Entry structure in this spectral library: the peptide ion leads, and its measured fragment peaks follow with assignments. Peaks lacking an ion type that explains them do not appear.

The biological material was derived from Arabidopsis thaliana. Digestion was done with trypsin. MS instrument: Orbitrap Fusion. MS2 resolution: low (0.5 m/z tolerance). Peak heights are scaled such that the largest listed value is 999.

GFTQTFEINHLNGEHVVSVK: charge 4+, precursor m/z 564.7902
177.1: 999 a2
187.1: 187 b2-H2O
205.1: 219 b2
246.2: 106 y2
333.2: 168 y3
334.7: 65 y6²⁺
416.1: 55 b4-H2O
432.3: 186 y4
482.9: 130 y13³⁺
560.5: 283 parent-H2O⁴⁺
575.0: 233 y15³⁺
645.3: 272 b11²⁺ or y17-H2O³⁺
665.2: 126 b6-NH3 or b18-H2O³⁺
667.0: 179 y12²⁺
723.4: 263 y13²⁺
787.9: 432 y14²⁺
854.5: 199 y8
861.4: 121 y15²⁺
912.4: 292 y16²⁺
968.5: 128 y9
1081.6: 69 y10
1332.8: 32 y12
1575.0: 30 y14
Assignment confidence: 0.99

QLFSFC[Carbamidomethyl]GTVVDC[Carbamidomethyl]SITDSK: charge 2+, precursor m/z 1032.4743
214.2: 946 a2
224.1: 329 b2-H2O
234.2: 615 y2
242.1: 664 b2
349.1: 180 y3
371.2: 241 b3-H2O
372.1: 287 b3-NH3
389.3: 541 b3
450.2: 531 y4
458.2: 426 b4-H2O
476.2: 146 b4
563.2: 125 y5
650.3: 184 y6
765.3: 106 b6-H2O
766.3: 107 b6-NH3
810.3: 356 y7
811.2: 131 y7 13C
925.4: 669 y8
941.4: 107 b8
1024.5: 999 y9
1025.5: 464 y9 13C
1123.6: 392 y10
1124.6: 248 y10 13C
1224.7: 159 y11
1225.6: 122 y11 13C
1264.6: 122 y12-NH3
1281.6: 706 y12
1441.6: 646 y13
1442.7: 443 y13 13C
1588.7: 187 y14
1675.8: 235 y15
1822.8: 97 y16
Assignment confidence: 0.99

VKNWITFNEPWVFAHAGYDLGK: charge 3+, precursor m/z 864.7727
159.1: 279 immonium W
186.2: 92 y2-H2O
187.1: 166 y2-NH3
204.2: 358 y2
211.2: 85 b2-NH3
228.1: 340 b2
317.2: 316 y3
325.2: 98 b3-NH3
342.2: 394 b3
414.2: 310 y4-H2O
430.7: 145 y8²⁺
432.3: 102 y4
510.2: 112 b4-H2O
528.3: 229 b4
615.4: 103 b10²⁺
641.4: 199 b5
652.4: 349 y6
723.3: 363 y7
730.8: 308 y13²⁺
860.5: 441 y8
861.4: 264 y8 13C
925.9: 125 y16²⁺
931.5: 496 y9
932.5: 232 y9 13C
976.9: 539 y17²⁺
986.5: 113 b8-NH3
1033.5: 270 y18²⁺
1078.6: 999 y10
1079.6: 451 y10 13C
1126.2: 103 y19²⁺
1132.6: 250 b9
1177.6: 381 y11
1178.7: 151 y11 13C
1183.0: 285 y20²⁺
1229.7: 83 b10
1363.7: 96 y12
1442.7: 107 y13-H2O
1460.8: 872 y13
1461.8: 746 y13 13C
Assignment confidence: 0.99

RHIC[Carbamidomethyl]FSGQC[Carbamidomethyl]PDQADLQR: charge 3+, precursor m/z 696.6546
175.1: 110 y1
286.1: 44 y2-NH3
294.2: 72 b2
303.2: 55 y2
401.1: 126 b6²⁺
407.2: 178 b3
416.2: 219 y3
417.2: 53 y3 13C
471.7: 330 y8²⁺
493.7: 167 b8²⁺
531.2: 124 y4
551.7: 228 y9²⁺
567.2: 108 b4
573.8: 145 b9²⁺
602.3: 208 y5
603.4: 86 y5 13C
686.4: 58 a5
713.4: 96 y6-NH3
714.4: 182 b5
715.3: 102 b5 13C
730.4: 322 y6
731.4: 123 y6 13C
801.3: 50 b6
845.3: 124 y7
846.5: 86 y7 13C
858.5: 203 b7
925.4: 92 y8-NH3
942.5: 999 y8
943.4: 587 y8 13C
986.5: 509 b8
987.4: 257 b8 13C
1102.5: 172 y9
1103.6: 95 y9 13C
1146.5: 115 b9
Assignment confidence: 0.99